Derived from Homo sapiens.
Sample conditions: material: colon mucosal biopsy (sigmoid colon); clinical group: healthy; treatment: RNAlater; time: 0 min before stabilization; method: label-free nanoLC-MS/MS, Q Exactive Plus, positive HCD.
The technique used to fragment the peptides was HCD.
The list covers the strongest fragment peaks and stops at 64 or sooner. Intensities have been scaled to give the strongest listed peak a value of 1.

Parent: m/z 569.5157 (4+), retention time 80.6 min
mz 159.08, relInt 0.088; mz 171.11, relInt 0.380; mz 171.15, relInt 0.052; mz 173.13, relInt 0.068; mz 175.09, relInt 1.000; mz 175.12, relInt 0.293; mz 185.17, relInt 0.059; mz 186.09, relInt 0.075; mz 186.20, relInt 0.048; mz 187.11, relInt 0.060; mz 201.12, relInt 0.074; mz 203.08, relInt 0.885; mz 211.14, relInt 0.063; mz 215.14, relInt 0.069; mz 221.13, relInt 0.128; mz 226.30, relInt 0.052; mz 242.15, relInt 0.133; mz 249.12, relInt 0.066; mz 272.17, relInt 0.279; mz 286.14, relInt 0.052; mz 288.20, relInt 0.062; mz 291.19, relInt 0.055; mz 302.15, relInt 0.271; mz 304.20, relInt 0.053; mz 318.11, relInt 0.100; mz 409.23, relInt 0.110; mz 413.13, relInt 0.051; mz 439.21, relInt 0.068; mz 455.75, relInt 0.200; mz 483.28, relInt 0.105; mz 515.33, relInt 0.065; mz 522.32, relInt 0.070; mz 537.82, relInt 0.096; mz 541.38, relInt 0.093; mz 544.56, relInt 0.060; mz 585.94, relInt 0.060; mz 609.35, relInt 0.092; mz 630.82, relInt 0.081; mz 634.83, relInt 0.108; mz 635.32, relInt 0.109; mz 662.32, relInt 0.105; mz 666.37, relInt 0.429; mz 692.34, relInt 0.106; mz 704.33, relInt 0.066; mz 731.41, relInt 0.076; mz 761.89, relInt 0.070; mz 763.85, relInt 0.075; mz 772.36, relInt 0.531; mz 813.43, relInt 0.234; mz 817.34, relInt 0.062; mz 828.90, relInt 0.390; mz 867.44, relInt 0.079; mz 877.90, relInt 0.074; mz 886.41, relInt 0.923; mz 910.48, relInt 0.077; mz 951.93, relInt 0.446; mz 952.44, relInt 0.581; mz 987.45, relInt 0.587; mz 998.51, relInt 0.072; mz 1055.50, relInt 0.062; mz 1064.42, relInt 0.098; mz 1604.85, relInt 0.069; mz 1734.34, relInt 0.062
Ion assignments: y1 +R = 175.12, y2 +P = 272.17, y3 +H = 409.23, y4 +I = 522.32, y5 +S = 609.35, y6 +G = 666.37, y7 +F = 813.43, y8++ +P = 455.75, y11++ +RDS = 634.83, y12++ +D = 692.34, y13++ +C(+57.02) = 772.36, y14++ +L = 828.90, y15++ +D = 886.41, y16++ +M = 951.93, y17++ +A = 987.45, b2 +MA = 203.08, b3 +V = 302.15, y13-NH3++ = 763.85, y15-NH3++ = 877.90, a2 = 175.09, int AV = 171.11, int SI-CO = 173.13, int SI = 201.12, int AVA = 242.15, y16++ isotope = 952.44
Shortlist:
- MAVAMDLC(+57.02)DRDSPFGSIHPR (prob. 0.99)
Formula: C95H151N29O30S3; Theoretical neutral mass: 2274.0344 Da; Precursor error: -0.3 ppm; Bonds covered: 16 of 19; Taxon: Homo sapiens; Neutral mass: 2274.034 Da; Order not shown by the fragments: M1-A2, R10-S12